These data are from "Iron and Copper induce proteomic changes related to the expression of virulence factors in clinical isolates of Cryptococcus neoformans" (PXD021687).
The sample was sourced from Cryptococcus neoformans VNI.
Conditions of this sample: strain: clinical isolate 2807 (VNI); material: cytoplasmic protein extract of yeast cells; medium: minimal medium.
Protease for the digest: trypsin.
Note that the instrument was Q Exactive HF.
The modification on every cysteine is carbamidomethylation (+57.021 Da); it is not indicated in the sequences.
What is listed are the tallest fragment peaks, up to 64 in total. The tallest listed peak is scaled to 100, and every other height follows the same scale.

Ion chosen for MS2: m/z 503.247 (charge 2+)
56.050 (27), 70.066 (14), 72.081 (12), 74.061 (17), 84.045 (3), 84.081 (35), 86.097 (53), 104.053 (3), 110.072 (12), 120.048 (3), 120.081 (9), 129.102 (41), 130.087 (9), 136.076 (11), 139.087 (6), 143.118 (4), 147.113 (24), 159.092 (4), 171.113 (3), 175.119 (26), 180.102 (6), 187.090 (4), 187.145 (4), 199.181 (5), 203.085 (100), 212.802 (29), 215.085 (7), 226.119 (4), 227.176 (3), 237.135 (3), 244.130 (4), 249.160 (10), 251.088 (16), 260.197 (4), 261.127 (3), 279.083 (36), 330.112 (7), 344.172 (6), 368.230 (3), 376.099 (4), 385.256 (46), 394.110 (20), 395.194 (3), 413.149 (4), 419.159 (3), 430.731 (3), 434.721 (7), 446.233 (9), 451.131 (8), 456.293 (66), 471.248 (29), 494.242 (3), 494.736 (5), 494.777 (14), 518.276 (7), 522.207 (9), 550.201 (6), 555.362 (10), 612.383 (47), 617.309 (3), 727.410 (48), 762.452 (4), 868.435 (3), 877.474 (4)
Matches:
- M[Oxidation]MDGVAPLR | likely
- MM[Oxidation]DGVAPLR | long shot
Protein: Fatty acid synthase subunit beta, fungi type (CNAG_02099, J9VVH4)
Precursor neutral mass: 1004.479 Da
Peak assignments, assuming the first: 70.066 -> P immonium; 72.081 -> V immonium; 86.097 -> L/I immonium; 104.053 -> M immonium; 120.048 -> a(1); 143.118 -> VA-CO internal; 171.113 -> VA internal; 175.119 -> y(1); 215.085 -> b(2)-CH4SO; 251.088 -> a(2); 279.083 -> b(2); 330.112 -> b(3)-CH4SO; 368.230 -> y(3)-NH3; 376.099 -> b(3)-H2O; 385.256 -> y(3); 394.110 -> b(3); 451.131 -> b(4); 456.293 -> y(4); 471.248 -> p-CH4SO++; 494.242 -> p-H2O++; 494.736 -> p-NH3++; 522.207 -> a(5); 550.201 -> b(5); 555.362 -> y(5); 612.383 -> y(6); 727.410 -> y(7)